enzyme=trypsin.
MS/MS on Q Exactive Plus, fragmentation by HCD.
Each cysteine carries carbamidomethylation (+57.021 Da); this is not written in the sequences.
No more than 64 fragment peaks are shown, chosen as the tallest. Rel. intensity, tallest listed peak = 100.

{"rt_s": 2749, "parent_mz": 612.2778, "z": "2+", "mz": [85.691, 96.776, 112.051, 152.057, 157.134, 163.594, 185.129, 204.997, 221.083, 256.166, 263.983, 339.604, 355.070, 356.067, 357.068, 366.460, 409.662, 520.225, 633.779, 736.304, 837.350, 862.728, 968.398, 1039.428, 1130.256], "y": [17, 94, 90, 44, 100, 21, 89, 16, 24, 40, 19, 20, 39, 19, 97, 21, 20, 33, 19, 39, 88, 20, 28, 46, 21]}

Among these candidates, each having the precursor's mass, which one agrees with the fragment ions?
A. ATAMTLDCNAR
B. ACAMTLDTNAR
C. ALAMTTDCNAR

C; ALAMTTDCNAR. In terms of matched b and y ions, the counts are 1 for A, 0 for B and 7 for C.

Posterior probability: 99%
Identified fragments: 157.13: a2+, 185.13: b2+, 256.17: b3+, 520.23: y4+, 736.30: y6+, 837.35: y7+, 968.40: y8+, 1039.43: y9+